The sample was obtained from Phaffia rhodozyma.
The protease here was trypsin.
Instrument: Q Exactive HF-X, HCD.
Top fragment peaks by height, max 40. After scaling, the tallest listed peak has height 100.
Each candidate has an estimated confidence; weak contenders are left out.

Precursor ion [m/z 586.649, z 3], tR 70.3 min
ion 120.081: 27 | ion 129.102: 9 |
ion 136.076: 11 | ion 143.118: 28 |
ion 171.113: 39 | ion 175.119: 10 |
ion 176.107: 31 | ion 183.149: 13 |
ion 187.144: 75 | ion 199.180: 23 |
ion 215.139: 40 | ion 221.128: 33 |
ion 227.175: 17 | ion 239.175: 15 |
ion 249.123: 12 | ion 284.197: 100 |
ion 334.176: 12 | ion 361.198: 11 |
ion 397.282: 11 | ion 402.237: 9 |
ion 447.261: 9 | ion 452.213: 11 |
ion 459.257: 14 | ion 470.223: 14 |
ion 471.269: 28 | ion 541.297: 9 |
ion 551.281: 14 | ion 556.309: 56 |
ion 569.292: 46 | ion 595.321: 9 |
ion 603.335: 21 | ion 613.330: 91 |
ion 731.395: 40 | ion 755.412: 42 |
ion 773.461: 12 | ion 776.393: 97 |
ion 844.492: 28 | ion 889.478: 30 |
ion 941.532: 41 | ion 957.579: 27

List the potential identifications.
{"FTPPSSTVPIQK(gg)WR": "99%"}

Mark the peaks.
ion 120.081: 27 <immonium F> | ion 129.102: 9 <unassigned> |
ion 136.076: 11 <unassigned> | ion 143.118: 28 <unassigned> |
ion 171.113: 39 <unassigned> | ion 175.119: 10 <y1> |
ion 176.107: 31 <unassigned> | ion 183.149: 13 <unassigned> |
ion 187.144: 75 <unassigned> | ion 199.180: 23 <unassigned> |
ion 215.139: 40 <unassigned> | ion 221.128: 33 <a2> |
ion 227.175: 17 <unassigned> | ion 239.175: 15 <unassigned> |
ion 249.123: 12 <b2> | ion 284.197: 100 <unassigned> |
ion 334.176: 12 <unassigned> | ion 361.198: 11 <y2> |
ion 397.282: 11 <unassigned> | ion 402.237: 9 <unassigned> |
ion 447.261: 9 <unassigned> | ion 452.213: 11 <unassigned> |
ion 459.257: 14 <unassigned> | ion 470.223: 14 <internal PPSST> |
ion 471.269: 28 <y6(2+)> | ion 541.297: 9 <unassigned> |
ion 551.281: 14 <unassigned> | ion 556.309: 56 <unassigned> |
ion 569.292: 46 <internal PPSSTV> | ion 595.321: 9 <unassigned> |
ion 603.335: 21 <y3> | ion 613.330: 91 <unassigned> |
ion 731.395: 40 <y4> | ion 755.412: 42 <y12(2+)> |
ion 773.461: 12 <unassigned> | ion 776.393: 97 <unassigned> |
ion 844.492: 28 <unassigned> | ion 889.478: 30 <unassigned> |
ion 941.532: 41 <y6> | ion 957.579: 27 <unassigned>

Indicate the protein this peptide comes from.
Presequence protease, mitochondrial (A0A0F7SL97), residues 79 to 92.

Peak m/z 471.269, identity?
The ion observed at m/z 471.269 is y6(2+). It represents the last 6 residues (PIQKWR), charge 2+.

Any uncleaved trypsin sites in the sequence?
Missed sites: 0.

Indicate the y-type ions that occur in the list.
y1, y2, y3, y4, y6 and y12.